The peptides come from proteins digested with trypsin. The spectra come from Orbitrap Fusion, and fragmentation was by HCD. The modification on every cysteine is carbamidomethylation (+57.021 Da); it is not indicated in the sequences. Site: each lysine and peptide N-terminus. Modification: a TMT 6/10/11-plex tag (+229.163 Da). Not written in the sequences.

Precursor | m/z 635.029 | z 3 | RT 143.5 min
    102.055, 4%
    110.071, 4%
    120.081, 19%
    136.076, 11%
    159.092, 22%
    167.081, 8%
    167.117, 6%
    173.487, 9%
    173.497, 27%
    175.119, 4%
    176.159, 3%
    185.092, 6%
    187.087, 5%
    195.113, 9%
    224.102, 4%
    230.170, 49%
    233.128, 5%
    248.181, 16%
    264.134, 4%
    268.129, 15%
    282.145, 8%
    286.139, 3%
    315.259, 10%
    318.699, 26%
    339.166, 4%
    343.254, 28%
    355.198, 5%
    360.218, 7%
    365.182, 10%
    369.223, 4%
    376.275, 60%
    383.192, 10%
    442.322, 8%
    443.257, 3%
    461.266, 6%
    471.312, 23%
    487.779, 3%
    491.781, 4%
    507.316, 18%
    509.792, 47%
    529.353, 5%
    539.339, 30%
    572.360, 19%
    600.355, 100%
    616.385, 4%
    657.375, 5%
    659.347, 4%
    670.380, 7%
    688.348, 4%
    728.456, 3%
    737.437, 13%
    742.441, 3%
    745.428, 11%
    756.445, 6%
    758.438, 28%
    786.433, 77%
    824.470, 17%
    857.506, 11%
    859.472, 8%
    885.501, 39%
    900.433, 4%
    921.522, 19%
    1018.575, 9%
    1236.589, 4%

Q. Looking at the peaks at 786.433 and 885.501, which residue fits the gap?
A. Taking the difference yields 99.068, in agreement with valine (V), residue mass 99.068.

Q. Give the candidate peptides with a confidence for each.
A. IQEWVPPSTPYK (confidence 99%)

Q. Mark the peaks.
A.
m/z 102.055: imm E
m/z 136.076: imm Y
m/z 159.092: imm W
m/z 167.081: PS-H2O internal
m/z 167.117: PP-CO internal
m/z 185.092: PS internal
m/z 195.113: PP internal
m/z 230.170: whole tag
m/z 264.134: PPS-H2O internal
m/z 268.129: PST-H2O internal
m/z 282.145: PPS internal
m/z 286.139: PST internal
m/z 315.259: a1
m/z 318.699: y3(2+)
m/z 343.254: b1
m/z 360.218: y4-H2O(2+)
m/z 369.223: y4(2+)
m/z 376.275: y1
m/z 383.192: PPST internal
m/z 461.266: y6(2+)
m/z 471.312: b2
m/z 509.792: y7(2+)
m/z 539.339: y2
m/z 572.360: a3
m/z 600.355: b3
m/z 737.437: y4
m/z 758.438: a4
m/z 786.433: b4
m/z 824.470: y5
m/z 857.506: a5
m/z 885.501: b5
m/z 921.522: y6
m/z 1018.575: y7

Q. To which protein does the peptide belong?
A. NADH dehydrogenase [ubiquinone] 1 alpha subcomplex subunit 12 (NDUFA12, A0A4X1SJF2), residues 134 to 145.